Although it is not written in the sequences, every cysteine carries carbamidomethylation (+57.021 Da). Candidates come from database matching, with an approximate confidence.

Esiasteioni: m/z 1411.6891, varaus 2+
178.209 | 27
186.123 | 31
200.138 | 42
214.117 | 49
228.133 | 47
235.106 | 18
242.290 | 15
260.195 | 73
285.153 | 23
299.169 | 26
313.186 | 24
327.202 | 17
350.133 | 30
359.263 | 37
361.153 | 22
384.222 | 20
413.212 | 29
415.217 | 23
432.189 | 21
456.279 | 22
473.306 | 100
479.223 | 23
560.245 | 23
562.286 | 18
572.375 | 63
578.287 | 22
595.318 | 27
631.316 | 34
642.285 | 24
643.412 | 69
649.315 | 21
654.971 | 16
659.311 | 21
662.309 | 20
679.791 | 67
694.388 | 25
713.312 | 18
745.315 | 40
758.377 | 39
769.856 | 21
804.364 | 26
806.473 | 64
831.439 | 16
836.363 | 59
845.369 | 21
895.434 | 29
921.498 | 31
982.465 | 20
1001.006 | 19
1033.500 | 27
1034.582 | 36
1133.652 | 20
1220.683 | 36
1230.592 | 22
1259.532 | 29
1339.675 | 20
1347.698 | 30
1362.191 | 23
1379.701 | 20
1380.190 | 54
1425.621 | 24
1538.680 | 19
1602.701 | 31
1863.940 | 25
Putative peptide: NIANM[+15.9949]VVHSDM[+15.9949]NMLSVLDYAVNVLK, probability 0.75; else NIANM[+15.9949]VVHSDMNM[+15.9949]LSVLDYAVNVLK, probability 0.25
Same sequence; the site is what is uncertain.
Source protein: Carbonic anhydrase 2 (Fjoh_4763, A5FAL3)
Position in protein: 66-90
Species: Flavobacterium johnsoniae
Precursor neutral mass: 2821.364 Da
Marked peaks (top candidate): internal-VN-CO at 186.123, a2 at 200.138, internal-VN at 214.117, b2 at 228.133, internal-YA at 235.106, y2 at 260.195, internal-AVN at 285.153, b3 at 299.169, internal-VNV at 313.186, internal-NVL at 327.202, internal-DYA at 350.133, y3 at 359.263, internal-NM[+15.9949]V at 361.153, internal-AVNV at 384.222, b4 at 413.212, internal-SVLD at 415.217, internal-ANM[+15.9949]V at 432.189, y4-NH3 at 456.279, y4 at 473.306, b5 at 560.245, y5 at 572.375, b6-CH4SO at 595.318, a6 at 631.316, b6-NH3 at 642.285, y6 at 643.412, b6 at 659.311, b12 2+ at 679.791, b7-CH4SO at 694.388, b13 2+ at 745.315, b7 at 758.377, y7 at 806.473, b8-CH4SO at 831.439, b15-H2O 2+ at 836.363, b15 2+ at 845.369, b8 at 895.434, y8 at 921.498, b9 at 982.465, b10-CH4SO at 1033.500, y9 at 1034.582, y10 at 1133.652, y11 at 1220.683, b13-CH4SO at 1425.621, b14 at 1602.701, y17-CH4SO at 1863.940

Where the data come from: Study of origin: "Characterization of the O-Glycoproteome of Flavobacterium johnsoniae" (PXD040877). The sample comes from Flavobacterium johnsoniae UW101. Sample conditions: strain: UW101; material: soluble fraction; extract: SDS-PAGE gel bands, trypsin digest. Protease for the digest: trypsin. Tandem mass spectra were obtained on Orbitrap Fusion Lumos.